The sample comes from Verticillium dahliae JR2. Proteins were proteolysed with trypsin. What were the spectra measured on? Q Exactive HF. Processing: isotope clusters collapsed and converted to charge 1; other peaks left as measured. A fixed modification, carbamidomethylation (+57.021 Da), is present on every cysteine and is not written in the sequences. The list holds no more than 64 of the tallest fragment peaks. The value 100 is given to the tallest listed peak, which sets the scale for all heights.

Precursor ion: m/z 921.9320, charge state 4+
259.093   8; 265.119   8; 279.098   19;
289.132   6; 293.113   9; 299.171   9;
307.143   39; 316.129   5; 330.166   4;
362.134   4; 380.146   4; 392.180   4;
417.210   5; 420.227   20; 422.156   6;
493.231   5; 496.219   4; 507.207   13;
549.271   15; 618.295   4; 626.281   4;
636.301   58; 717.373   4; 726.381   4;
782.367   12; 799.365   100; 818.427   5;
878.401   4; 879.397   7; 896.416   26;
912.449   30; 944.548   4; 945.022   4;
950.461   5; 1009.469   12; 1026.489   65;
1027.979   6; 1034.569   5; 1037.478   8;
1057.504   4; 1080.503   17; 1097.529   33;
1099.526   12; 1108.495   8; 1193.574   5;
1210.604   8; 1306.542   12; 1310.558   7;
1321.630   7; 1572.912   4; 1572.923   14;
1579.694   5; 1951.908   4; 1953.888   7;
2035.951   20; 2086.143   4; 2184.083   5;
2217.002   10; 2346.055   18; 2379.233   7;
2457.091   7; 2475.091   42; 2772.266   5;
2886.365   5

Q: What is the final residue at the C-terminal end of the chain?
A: K, that is, lysine.

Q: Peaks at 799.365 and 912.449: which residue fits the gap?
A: Observed 113.084, residue mass 113.084, matched to leucine or isoleucine (L/I).

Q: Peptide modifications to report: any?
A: No, none to report.

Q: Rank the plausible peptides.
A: YDLDFKNPDSDQSKWLTYEELANLYSELCK
Estimated confidence: confident, 99%

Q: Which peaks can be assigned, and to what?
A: 799.365 = y6, 1026.489 = y8, 636.301 = y5, 2475.091 = b20, 307.143 = y2, 1097.529 = y9, 912.449 = y7, 896.416 = b7, 2035.951 = b17-H2O, 420.227 = y3, 279.098 = b2, 2346.055 = b19, 1080.503 = y9-NH3, 549.271 = y4, 507.207 = b4, 1009.469 = y8-NH3, 782.367 = b6, 2217.002 = b18, 299.171 = internal LAN, 293.113 = internal YE, 259.093 = internal EE, 1210.604 = y10, 265.119 = internal TY, 1108.495 = b9, 1310.558 = b11, 2457.091 = b20-H2O, 1321.630 = y11-H2O, 879.397 = b7-NH3, 422.156 = internal YEE, 289.132 = y2-H2O, 2886.365 = b24, 1193.574 = y10-NH3, 2772.266 = y23-NH3, 493.231 = internal LYSE, 392.180 = b3, 878.401 = b7-H2O, 330.166 = internal SEL, 618.295 = y5-H2O, 380.146 = internal YSE, 362.134 = internal YSE-H2O

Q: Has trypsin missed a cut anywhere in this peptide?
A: 2, after K6 and K14.